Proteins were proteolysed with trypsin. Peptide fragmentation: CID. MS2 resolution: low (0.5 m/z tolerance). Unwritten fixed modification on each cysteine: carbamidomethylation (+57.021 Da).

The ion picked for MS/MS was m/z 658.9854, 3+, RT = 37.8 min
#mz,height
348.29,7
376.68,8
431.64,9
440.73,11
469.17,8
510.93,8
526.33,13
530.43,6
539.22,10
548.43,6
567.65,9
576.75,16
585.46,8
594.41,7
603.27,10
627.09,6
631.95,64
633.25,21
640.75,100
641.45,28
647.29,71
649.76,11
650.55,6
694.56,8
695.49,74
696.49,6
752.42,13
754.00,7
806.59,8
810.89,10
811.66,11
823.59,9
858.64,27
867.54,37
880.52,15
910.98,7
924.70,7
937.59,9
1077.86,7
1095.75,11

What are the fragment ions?
y_6(2+) 348.29
b_9(2+) 440.73
y_10-H2O(2+) 510.93
b_12(2+) 526.33
y_11(2+) 548.43
b_13(2+) 576.75
b_14-H2O(2+) 631.95
y_6 695.49
y_6 M+1 696.49
b_8 752.42
b_16(2+) 754.00
y_7-NH3 806.59
y_7 823.59
b_18-H2O(2+) 858.64
b_18(2+) 867.54
b_9 880.52
b_19(2+) 910.98
y_8 924.70
b_10 937.59
y_11 1095.75

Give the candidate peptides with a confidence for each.
GGGR[Label:13C(6)15N(4)]PDMAQGGGTQPENISK[Label:13C(6)15N(2)]
Certainty: high